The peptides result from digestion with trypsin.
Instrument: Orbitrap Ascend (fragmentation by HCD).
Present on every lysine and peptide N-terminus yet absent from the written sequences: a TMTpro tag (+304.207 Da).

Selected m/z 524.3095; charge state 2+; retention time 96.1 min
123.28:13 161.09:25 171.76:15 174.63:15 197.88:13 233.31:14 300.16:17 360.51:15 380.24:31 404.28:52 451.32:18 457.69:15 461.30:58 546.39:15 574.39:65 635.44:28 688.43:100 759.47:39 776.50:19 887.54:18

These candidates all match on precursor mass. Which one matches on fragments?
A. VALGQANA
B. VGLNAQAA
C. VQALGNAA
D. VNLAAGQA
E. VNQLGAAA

B, VGLNAQAA. Count the b and y ions that match: 1 for A, 7 for B, 3 for C, 1 for D and 4 for E.

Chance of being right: 0.99
Annotated peaks: 688.43 (b_4) | 574.39 (b_3) | 461.30 (b_2) | 404.28 (b_1) | 759.47 (b_5) | 161.09 (y_2) | 887.54 (b_6) | 546.39 (a_3)